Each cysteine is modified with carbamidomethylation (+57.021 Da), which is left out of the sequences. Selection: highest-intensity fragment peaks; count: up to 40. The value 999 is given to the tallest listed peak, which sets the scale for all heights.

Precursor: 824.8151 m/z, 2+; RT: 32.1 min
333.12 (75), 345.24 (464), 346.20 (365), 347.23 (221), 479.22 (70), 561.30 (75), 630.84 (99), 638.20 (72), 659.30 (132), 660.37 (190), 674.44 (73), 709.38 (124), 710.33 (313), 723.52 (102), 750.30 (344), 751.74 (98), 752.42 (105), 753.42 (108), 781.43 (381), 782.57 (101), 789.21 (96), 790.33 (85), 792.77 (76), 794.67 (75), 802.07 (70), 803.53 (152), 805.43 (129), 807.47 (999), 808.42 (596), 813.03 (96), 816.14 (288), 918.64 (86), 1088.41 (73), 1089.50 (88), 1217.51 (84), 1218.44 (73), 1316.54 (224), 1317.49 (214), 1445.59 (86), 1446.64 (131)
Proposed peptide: GCHESCLDEEVEGQ
Reliability: very likely
Alternative assignments: none close
Molecular formula: C63H97N19O29S2 | Calculated mass: 1647.6141 Da | Bond coverage: 7 of 13 | Source protein: Tripeptidyl-peptidase 1 (TPP1, O14773) | Protein positions: 521-534 | Cleavage: one end was not made by the enzyme | Residues the ladder does not order: G1-C6, D8-E9
Peak identities: y3 333.12, y5 561.30, b12^2 723.52, b13^2 751.74, y7 805.43, precursor-H2O^2 816.14, y8 918.64, b9 1088.41, b10 1217.51, b10 iso1 1218.44, b11 1316.54, b11 iso1 1317.49, b12 1445.59

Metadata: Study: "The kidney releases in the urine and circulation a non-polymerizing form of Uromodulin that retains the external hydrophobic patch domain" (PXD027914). The sample was sourced from Homo sapiens. The sample: method: Orbitrap Fusion Lumos, trypsin digest, CID. The digestion used trypsin. Spectra were acquired by CID fragmentation. Low-resolution MS/MS; allow 0.5 m/z on fragment masses.